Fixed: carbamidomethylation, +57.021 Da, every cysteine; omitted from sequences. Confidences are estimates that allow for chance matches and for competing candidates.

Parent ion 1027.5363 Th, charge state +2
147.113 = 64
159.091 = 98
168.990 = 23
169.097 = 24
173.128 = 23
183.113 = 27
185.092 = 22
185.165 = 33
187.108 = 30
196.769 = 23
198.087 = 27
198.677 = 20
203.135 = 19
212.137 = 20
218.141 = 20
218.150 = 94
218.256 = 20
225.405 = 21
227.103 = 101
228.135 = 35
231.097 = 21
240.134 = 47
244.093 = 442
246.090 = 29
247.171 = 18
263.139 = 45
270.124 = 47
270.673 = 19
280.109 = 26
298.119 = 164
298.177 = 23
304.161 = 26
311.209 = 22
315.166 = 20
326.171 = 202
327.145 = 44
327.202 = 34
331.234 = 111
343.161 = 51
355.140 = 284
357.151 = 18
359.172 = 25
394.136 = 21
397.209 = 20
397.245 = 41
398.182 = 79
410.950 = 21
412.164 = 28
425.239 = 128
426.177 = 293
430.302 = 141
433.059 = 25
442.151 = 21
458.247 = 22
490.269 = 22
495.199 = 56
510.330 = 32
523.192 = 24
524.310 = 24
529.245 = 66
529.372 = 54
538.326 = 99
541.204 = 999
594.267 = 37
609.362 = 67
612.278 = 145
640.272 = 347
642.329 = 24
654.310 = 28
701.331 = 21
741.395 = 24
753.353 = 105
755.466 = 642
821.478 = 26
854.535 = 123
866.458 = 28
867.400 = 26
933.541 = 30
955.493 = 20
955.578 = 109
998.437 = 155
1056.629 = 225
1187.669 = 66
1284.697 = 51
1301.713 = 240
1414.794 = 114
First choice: [Gln->pyro-Glu]-QWGADVINMTTVPEVVLAK
Confidence in the match: secure
Mods: cyclisation to pyroglutamate on the N-terminus
Precursor mass error: +1.3 ppm
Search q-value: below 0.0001
Source protein: Purine nucleoside phosphorylase (A0A8C4EDW4)
Protein's organism: Dicentrarchus labrax
Measured neutral mass: 2053.058 Da
Residues whose order the peaks leave open: Q1-W2, P13-E14
Interpreted peaks: 147.113 y1 +K; 218.150 y2 +A; 331.234 y3 +L; 430.302 y4 +V; 529.372 y5 +V; 755.466 y7 +PE; 854.535 y8 +V; 955.578 y9 +T; 1056.629 y10 +T; 1187.669 y11 +M; 1301.713 y12 +N; 1414.794 y13 +I; 298.119 b2 +[Gln->pyro-Glu]-QW; 355.140 b3 +G; 426.177 b4 +A; 541.204 b5 +D; 640.272 b6 +V; 753.353 b7 +I; 867.400 b8 +N; 998.437 b9 +M; 1284.697 y12-NH3; 280.109 b2-H2O; 523.192 b5-H2O; 270.124 a2; 327.145 a3; 398.182 a4; 612.278 a6; 227.103 int. PE; 228.135 int. IN; 244.093 int. GAD; 246.090 int. NM; 298.177 int. TVP; 326.171 int. VPE; 327.202 int. VIN; 343.161 int. GADV; 359.172 int. INM; 425.239 int. VPEV; 538.326 int. PEVVL; 609.362 int. PEVVLA; 159.091 imm. W

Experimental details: Taxon: Dicentrarchus labrax. Sample details: material: liver; time: 85 days of feeding. Protease for the digest: trypsin. The instrument in this experiment was Q Exactive.